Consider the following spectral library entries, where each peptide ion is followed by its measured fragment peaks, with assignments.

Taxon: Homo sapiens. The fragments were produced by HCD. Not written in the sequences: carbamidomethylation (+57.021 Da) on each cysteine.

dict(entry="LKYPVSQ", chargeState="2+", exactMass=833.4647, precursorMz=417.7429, moz=np.array([120.082,129.103,130.051,133.087,136.077,147.078,147.113,159.093,169.135,170.046,170.062,171.151,171.164,175.120,197.130,197.166,199.073,199.146,201.125,216.100,217.084,233.130,234.110,237.659,242.188,261.125,261.160,266.152,284.163,287.194,314.174,320.163,332.200,333.179,353.222,360.195,387.243,389.223,405.254,406.249,407.197,412.222,429.214,430.234,440.254,447.224,474.273,488.291,492.283,498.275,502.308,516.286,519.332,525.328,575.319,584.350,593.298,601.374,603.313,634.360,670.396,688.415,721.395,733.428]), RelativeIntensity=np.array([490,10000,3242,192,513,4895,217,205,990,409,266,3093,214,195,974,237,1042,920,491,1017,2571,1061,7100,632,2444,2900,203,224,1362,717,574,994,218,219,430,2074,518,456,2084,1981,215,244,237,2705,227,957,258,1146,271,199,276,2766,2986,215,685,641,3799,969,821,5688,458,417,2006,715]), assignment=["","","y1-NH3","","immonium Y","y1","","","int(PV-CO)","","","","","","int(PV)","","","","","y2-H2O","y2-NH3","int(YP-CO)","y2","","b2","int(YP)","","int(PVS-H2O)","int(PVS)","","","","","y3","","int(YPV)","b3-H2O","int(KYP)","b3","","","y4-H2O","","y4","","","","int(KYPV)","","","b4","","","","","b5-NH3","y5","b5","","","b6-H2O","b6","y6",""])
Confidence in the match: near certain

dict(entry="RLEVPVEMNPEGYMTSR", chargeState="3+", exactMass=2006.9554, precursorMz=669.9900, moz=np.array([136.076,167.082,169.134,175.119,195.076,197.129,199.108,215.086,227.103,243.080,246.091,262.151,284.125,298.181,307.092,326.171,357.123,361.030,363.199,371.241,382.210,399.236,419.192,461.707,470.309,470.715,481.278,494.241,498.305,540.338,554.232,571.255,578.236,591.295,649.270,651.366,657.303,666.432,694.426,714.325,733.384,768.435,795.473,806.440,823.469,825.347,825.497,826.360,843.367,846.469,897.462,904.396,922.412,923.399,926.519,940.421,954.510,971.536,1009.438,1040.560,1051.526,1054.460,1065.427,1068.554]), RelativeIntensity=np.array([474,880,945,1123,366,910,1943,447,1742,600,943,546,862,781,525,1030,411,360,1443,360,398,2944,392,624,1146,1953,322,2017,8008,455,313,370,339,360,392,430,1494,2369,4956,9038,442,412,1394,317,10000,1285,661,676,3030,326,1028,725,663,464,615,8838,2095,580,706,577,1267,1003,499,2639]), assignment=["immonium Y","","int(VP-CO)","y1","","int(VP)","int(PE-CO)","","int(PE)","","int(MN)","y2","int(PEG)","b5²⁺","","int(EVP)","","","y3","a3","b3-NH3","b3","","y8-H2O²⁺","a4","y8²⁺","b4-NH3","y4","b4","","","int(PVEMN)","","","y11-NH3²⁺","","y5","a6","b6","y6","","","a7","b7-NH3","b7","","","","y7","","","","y8-H2O","y8-NH3","a8","y8","b8","","","a9","b9-NH3","y9","","b9"])
Confidence in the match: near certain

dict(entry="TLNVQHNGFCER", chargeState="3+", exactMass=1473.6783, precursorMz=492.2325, moz=np.array([143.118,147.113,171.076,173.128,175.118,186.123,187.144,197.128,200.140,201.123,214.119,215.139,217.082,228.134,233.164,249.098,304.162,342.176,342.504,361.659,369.218,424.825,441.221,447.698,451.191,451.856,457.193,457.530,458.235,460.194,464.193,466.233,479.234,497.246,512.757,515.217,515.716,524.245,553.286,556.240,560.806,572.796,578.754,579.244,587.282,593.285,598.294,598.787,620.288,622.264,629.338,630.780,668.280,678.815,687.330,687.826,757.360,758.373,765.300,782.324,919.386,920.377,1030.420,1047.442]), RelativeIntensity=np.array([404,1237,323,486,2039,2803,10000,476,1669,436,810,1555,360,1072,871,468,1046,923,360,1237,840,341,1151,446,1343,478,2527,2939,424,2181,419,362,798,337,441,1544,1613,346,335,844,1768,1268,1320,1035,1133,346,447,511,323,1897,1359,3389,1881,381,514,813,2147,476,403,3254,3960,1667,939,1846]), assignment=["","","","","y1","int(NV-CO)","a2","b2-H2O","int(LN-CO)","","int(NV)","b2","","int(LN)","","","y2","int(NVQ)","","","","","","","y7-H2O²⁺","","","","","y7²⁺","y3","","int(NVQH)","b9-H2O²⁺","","y8-H2O²⁺","y8-NH3²⁺","","","","","","","","","","","","","y10-NH3²⁺","","y10²⁺","y5","y11-NH3²⁺","y11²⁺","y11²⁺ M+1","","","y6-NH3","y6","y7","","y8-NH3","y8"])
Confidence in the match: near certain

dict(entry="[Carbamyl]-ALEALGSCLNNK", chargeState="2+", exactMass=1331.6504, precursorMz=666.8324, moz=np.array([147.113,157.133,159.113,167.055,185.128,197.128,200.139,201.087,215.139,225.043,228.134,234.145,239.094,243.134,244.165,249.159,261.156,285.009,287.078,299.061,314.171,329.181,341.017,355.069,357.177,359.028,360.027,371.120,375.199,385.209,428.214,429.088,488.281,505.287,541.297,560.167,596.341,613.365,635.328,643.385,648.313,712.409,726.450,735.347,774.358,775.346,792.367,826.487,827.471,831.444,839.540,874.959,888.417,905.450,912.519,940.583,950.528,959.468,976.487,1009.576,1039.586,1057.634,1105.528,1202.643]), RelativeIntensity=np.array([618,775,522,574,912,248,667,340,635,630,4141,330,285,1715,319,301,709,335,237,626,2450,260,327,1586,8574,5742,1049,245,1434,609,5410,1489,581,1105,576,1021,301,260,240,300,990,253,613,1537,267,897,10000,245,240,1383,617,286,260,4170,541,320,294,280,3416,283,853,267,1506,305]), assignment=["y1","int(AL-CO)","","","int(AL)","","a2","int(EA)","int(LE-CO)","","b2","","","int(LE)","","","y2","","","","int(LEA)","a3","","","b3","","","","y3","","b4","","y4","","b5","","","","","","y5","","","y6","y7-H2O","y7-NH3","y7","","","","","","y8-NH3","y8","","","","y9-NH3","y9","","","","y10",""])
Confidence in the match: near certain

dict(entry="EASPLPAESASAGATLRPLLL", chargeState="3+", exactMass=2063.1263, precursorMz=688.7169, moz=np.array([118.156,120.081,122.687,123.103,123.658,129.103,132.102,139.902,151.729,159.113,169.097,183.076,201.085,211.144,215.140,244.127,245.186,258.971,262.562,270.109,288.119,298.138,319.452,351.937,367.161,452.250,455.322,456.319,464.957,473.956,480.245,498.253,611.421,645.642,661.855,677.678,708.290,724.507,775.436,825.552,951.447,953.626,954.611,1111.686,1112.581,1420.520]), RelativeIntensity=np.array([517,1378,508,586,598,725,748,597,620,2067,1192,1266,1030,3884,847,920,1282,837,859,1329,1127,1917,902,964,2318,1948,1177,1023,4417,4243,1542,1886,4653,1949,1761,1192,1394,3818,1617,5952,1694,10000,6704,1949,2218,1592]), assignment=["","","","","","","y1","","","","int(PA)","b2-H2O","b2","int(PL)","int(TL)","","y2","","","b3-H2O","b3","int(PAE)","","","b4-H2O","","y4","","","","b5-H2O","b5","y5","","","","","y6","y16-NH3²⁺","y7","","y9","","y11","",""])
Confidence in the match: near certain